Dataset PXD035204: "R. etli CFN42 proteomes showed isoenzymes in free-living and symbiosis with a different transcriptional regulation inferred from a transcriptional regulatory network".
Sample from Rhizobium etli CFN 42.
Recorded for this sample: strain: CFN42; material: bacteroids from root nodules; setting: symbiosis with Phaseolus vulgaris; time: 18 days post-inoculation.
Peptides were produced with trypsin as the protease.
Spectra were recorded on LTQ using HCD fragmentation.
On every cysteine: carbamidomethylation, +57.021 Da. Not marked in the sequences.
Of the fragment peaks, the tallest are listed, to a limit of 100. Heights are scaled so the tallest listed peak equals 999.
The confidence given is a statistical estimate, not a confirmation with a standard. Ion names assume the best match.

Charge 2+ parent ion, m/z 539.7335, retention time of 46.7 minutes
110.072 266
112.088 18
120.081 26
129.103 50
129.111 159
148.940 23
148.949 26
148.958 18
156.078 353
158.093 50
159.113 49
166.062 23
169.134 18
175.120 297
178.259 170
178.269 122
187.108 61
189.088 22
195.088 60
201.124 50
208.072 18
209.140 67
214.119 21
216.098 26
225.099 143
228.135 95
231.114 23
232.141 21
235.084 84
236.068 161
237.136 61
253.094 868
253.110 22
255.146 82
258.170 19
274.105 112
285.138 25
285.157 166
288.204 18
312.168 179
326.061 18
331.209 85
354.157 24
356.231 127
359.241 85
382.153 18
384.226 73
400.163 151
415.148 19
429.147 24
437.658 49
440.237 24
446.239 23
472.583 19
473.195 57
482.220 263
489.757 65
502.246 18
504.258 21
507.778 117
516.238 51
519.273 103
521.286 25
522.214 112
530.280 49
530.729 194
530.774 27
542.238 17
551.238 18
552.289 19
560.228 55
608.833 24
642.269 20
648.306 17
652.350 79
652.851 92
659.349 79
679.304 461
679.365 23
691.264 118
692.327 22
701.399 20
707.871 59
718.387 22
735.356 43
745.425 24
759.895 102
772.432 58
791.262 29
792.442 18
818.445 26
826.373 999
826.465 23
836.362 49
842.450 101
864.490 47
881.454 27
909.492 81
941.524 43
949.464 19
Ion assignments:
y(1): 175.120
y(2): 288.204
y(3): 359.241
y(4): 519.273
y(5): 679.304
y(6): 826.373
y(7)(2+): 482.220
b(2): 253.094
b(3): 400.163
b(6): 791.262
y(1)-17: 158.093
y(4)-17: 502.246
b(2)-18: 235.084
b(3)-18: 382.153
a(2): 225.099
prec-18(2+): 530.729
internal HF: 285.138
H immonium: 110.072
R-17 immonium: 112.088
F immonium: 120.081
Rank 1: DHFCCALR
Confidence in the match: very high
Elemental formula: C44H67N15O13S2
Matched intensity: 47%
Precursor neutral mass: 1077.452 Da